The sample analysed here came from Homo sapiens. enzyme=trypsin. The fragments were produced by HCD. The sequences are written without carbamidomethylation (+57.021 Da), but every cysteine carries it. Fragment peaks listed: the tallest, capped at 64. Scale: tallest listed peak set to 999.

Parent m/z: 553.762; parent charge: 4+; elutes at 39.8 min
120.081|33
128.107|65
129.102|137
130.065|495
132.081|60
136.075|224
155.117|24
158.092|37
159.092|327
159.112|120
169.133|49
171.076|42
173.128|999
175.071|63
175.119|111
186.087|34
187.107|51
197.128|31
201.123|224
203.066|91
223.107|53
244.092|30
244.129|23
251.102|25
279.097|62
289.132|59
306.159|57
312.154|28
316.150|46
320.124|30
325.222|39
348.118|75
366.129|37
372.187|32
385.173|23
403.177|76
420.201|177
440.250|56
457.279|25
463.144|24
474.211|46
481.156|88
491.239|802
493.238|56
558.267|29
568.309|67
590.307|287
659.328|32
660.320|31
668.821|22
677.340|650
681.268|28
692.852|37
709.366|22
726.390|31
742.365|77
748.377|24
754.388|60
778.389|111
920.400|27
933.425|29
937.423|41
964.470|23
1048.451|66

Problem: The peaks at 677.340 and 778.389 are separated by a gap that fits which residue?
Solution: gap=101.049; residue=threonine (T); residue mass=101.048

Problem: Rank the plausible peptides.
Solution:
- TVDSYDPVKDQWTSVANMR (high, 99%)

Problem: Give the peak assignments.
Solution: {"175.119": "y1", "306.159": "y2", "420.201": "y3", "491.239": "y4", "590.307": "y5", "677.340": "y6", "778.389": "y7", "964.470": "y8", "201.123": "b2", "316.150": "b3", "681.268": "b6", "158.092": "y1-NH3", "289.132": "y2-NH3", "474.211": "y4-NH3", "659.328": "y6-H2O", "385.173": "b4-H2O", "173.128": "a2", "159.112": "int(SV-CO)", "169.133": "int(PV-CO)", "175.071": "int(DS-CO)", "186.087": "int(AN)", "187.107": "int(SV)", "197.128": "int(PV)", "203.066": "int(DS)", "223.107": "int(SY-CO)", "244.092": "int(DQ)", "244.129": "int(KD)", "251.102": "int(SY)", "279.097": "int(YD)", "312.154": "int(DPV)", "325.222": "int(PVK)", "348.118": "int(DSY-H2O)", "366.129": "int(DSY)", "372.187": "int(KDQ)", "440.250": "int(DPVK)", "481.156": "int(DSYD)", "558.267": "int(KDQW)", "568.309": "int(PVKDQ)", "754.388": "int(PVKDQW)", "136.075": "Imm-Y", "159.092": "Imm-W"}